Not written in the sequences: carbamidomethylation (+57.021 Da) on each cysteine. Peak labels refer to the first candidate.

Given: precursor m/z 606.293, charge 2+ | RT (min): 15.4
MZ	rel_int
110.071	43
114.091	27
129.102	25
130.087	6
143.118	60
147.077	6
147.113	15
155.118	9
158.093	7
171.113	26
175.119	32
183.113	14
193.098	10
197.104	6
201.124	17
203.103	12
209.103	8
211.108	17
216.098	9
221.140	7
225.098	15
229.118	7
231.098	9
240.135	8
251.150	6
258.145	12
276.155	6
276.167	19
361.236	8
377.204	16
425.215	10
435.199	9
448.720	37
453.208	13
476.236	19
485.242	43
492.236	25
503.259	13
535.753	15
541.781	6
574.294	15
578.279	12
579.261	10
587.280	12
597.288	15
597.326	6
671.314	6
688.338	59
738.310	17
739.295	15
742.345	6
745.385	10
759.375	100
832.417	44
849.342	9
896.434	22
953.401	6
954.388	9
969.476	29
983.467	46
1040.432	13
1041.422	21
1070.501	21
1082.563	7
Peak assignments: y1 = 175.119; y4 = 503.259; y5 = 574.294; y6 = 688.338; y7 = 759.375; y8 = 896.434; y8^2 = 448.720; y9 = 983.467; y9^2 = 492.236; y10 = 1070.501; y10^2 = 535.753; b2 = 229.118; b4 = 453.208; y1-NH3 = 158.093; y6-NH3 = 671.314; y7-NH3 = 742.345; b2-H2O = 211.108; b4-H2O = 435.199; a1 = 114.091; a2 = 201.124; a4 = 425.215; parent-H2O^2 = 597.288; internal SH-CO = 197.104; internal HA = 209.103; internal SH = 225.098; Imm-H = 110.071
Interpretation: [Acetyl]-VSSHANAAQER
Reliability: 99%
PTMs: acetylation on the N-terminus; Chemical formula: C48H78N18O19; Theoretical neutral mass: 1210.5691 Da; Organism: Homo sapiens; Neutral mass: 1210.571 Da; Stretches of unproven order: A8-E10
Apparently also in the isolation window: KIHSQEEALR, 2+, precursor 605.83. Ions: y6 = 745.385; y7 = 832.417; y8 = 969.476; y9 = 1082.563

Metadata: The sample was taken from Homo sapiens. Protease used: trypsin. Which fragmentation method? HCD.